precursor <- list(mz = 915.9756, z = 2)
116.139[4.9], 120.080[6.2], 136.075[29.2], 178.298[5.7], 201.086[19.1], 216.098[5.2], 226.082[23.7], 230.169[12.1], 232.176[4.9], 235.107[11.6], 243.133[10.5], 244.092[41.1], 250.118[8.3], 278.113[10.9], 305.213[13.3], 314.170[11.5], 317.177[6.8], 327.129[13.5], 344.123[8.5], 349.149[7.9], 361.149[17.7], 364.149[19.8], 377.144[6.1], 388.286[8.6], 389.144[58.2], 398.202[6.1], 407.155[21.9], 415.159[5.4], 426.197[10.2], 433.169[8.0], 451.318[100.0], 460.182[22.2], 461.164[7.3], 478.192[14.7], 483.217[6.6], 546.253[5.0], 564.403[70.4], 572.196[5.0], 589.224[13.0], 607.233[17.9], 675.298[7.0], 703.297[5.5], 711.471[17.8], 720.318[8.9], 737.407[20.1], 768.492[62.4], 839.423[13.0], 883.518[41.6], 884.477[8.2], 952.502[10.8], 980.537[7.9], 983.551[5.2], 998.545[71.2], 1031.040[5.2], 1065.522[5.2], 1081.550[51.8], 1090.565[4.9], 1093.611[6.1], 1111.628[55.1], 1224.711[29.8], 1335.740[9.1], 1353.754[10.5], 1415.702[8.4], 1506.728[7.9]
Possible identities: {"ENYAELLDDGFLK[TMTpro]": "99%"}
Mods: a TMTpro tag on K13 | Formula: C77[13C]7H128N16[15N]2O27 | Precursor error: -0.3 ppm | Matched intensity: 75% | Residues the ladder does not order: E1-N2
Peak assignments: {"120.08": "F immonium", "136.08": "Y immonium", "201.09": "internal AE", "216.10": "a2+", "226.08": "b2-H2O+", "235.11": "internal YA", "243.13": "internal EL", "244.09": "b2+", "250.12": "internal NY-CO", "278.11": "internal NY", "305.21": "whole tag", "314.17": "internal AEL", "349.15": "internal NYA", "364.15": "internal YAE", "389.14": "b3-H2O+", "407.16": "b3+", "451.32": "y1+", "460.18": "b4-H2O+", "461.16": "b4-NH3+", "478.19": "b4+", "564.40": "y2+", "589.22": "b5-H2O+", "607.23": "b5+", "703.30": "b6-NH3+", "711.47": "y3+", "720.32": "b6+", "768.49": "y4+", "883.52": "y5+", "980.54": "y6-H2O+", "998.55": "y6+", "1093.61": "y7-H2O+", "1111.63": "y7+", "1224.71": "y8+", "1335.74": "y9-H2O+", "1353.75": "y9+"}

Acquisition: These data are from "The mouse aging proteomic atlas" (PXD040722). The sample was taken from Mus musculus. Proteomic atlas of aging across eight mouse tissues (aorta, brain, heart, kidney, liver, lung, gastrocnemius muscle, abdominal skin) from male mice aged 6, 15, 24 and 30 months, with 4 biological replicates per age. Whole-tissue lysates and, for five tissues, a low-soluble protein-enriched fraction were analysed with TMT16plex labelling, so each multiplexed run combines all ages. Conditions of this sample: strain: C57BL/6J; genotype: wild type; mixed in run: ages 6, 15, 24 and 30 months. Proteins were proteolysed with trypsin. Spectra were acquired on Orbitrap Fusion Lumos.